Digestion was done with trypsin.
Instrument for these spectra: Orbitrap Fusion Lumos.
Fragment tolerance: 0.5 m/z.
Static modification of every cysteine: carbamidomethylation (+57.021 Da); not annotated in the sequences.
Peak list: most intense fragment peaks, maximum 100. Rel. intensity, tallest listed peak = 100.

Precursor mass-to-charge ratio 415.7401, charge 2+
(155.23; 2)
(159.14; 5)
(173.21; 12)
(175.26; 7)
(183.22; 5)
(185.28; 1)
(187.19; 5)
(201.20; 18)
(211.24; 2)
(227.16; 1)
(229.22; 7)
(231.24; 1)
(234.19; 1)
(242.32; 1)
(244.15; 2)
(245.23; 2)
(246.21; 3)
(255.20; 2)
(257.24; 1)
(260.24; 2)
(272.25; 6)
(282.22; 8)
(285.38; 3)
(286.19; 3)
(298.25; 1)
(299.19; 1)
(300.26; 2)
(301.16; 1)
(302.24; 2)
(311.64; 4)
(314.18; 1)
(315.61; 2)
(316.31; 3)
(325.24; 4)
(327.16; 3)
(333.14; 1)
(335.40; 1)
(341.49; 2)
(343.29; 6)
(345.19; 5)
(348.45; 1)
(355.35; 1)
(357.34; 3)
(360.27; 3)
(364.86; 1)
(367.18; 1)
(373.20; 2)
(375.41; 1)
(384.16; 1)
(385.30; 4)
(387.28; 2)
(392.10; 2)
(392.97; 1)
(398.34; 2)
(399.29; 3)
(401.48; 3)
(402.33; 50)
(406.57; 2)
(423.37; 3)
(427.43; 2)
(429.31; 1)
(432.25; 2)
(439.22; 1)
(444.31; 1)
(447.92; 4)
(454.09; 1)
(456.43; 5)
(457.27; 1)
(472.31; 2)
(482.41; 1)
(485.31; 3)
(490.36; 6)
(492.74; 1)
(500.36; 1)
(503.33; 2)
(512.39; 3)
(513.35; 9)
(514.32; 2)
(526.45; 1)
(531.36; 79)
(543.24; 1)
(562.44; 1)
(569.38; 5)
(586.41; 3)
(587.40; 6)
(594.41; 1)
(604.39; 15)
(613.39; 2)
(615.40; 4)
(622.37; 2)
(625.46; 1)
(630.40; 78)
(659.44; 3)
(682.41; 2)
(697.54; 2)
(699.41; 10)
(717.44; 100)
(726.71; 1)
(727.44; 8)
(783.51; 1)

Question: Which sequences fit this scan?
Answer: LSVEGVAR
Probability correct: 99%

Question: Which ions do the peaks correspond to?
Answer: 173.21 -> a2, 175.26 -> y1, 183.22 -> b2-H2O, 201.20 -> b2, 229.22 -> y2-NH3, 246.21 -> y2, 272.25 -> a3, 282.22 -> b3-H2O, 385.30 -> y4-NH3, 402.33 -> y4, 513.35 -> y5-H2O, 531.36 -> y5, 630.40 -> y6, 699.41 -> y7-H2O, 717.44 -> y7